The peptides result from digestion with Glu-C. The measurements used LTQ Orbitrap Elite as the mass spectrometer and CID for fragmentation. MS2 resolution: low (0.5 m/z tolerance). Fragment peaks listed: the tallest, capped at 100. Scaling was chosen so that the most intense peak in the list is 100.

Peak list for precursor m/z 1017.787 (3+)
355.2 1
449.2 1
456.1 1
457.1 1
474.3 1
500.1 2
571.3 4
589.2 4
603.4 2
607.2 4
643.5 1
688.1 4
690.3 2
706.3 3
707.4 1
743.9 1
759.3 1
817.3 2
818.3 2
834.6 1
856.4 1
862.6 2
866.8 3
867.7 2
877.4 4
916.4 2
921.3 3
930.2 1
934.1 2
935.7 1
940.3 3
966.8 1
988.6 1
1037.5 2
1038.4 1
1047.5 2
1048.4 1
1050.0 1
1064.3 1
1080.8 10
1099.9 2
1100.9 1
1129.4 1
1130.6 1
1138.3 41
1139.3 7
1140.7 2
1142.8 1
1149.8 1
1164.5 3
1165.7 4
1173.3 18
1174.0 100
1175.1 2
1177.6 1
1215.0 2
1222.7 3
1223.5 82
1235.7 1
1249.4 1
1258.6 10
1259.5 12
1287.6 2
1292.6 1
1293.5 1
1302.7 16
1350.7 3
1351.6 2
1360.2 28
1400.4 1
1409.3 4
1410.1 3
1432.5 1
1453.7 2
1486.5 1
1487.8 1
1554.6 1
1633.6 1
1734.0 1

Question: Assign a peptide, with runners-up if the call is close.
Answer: SFVDSAVADNDVVVFAKSYC(cam)PYC(cam)HATE (almost certain)

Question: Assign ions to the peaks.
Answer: b6-H2O = 589.2; b6 = 607.2; b7 = 706.3; b7 isotope = 707.4; y13++ = 817.3; y14++ = 866.8; y7 = 877.4; y18++ = 1080.8; y19++ = 1138.3; y20-H2O++ = 1164.5; y20++ = 1174.0; y21++ = 1223.5; y22++ = 1258.6; y10 = 1287.6; y24-H2O++ = 1350.7; y25++ = 1409.3

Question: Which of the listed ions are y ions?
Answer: y7, y10, y13, y14, y18, y19, y20, y21, y22 and y25.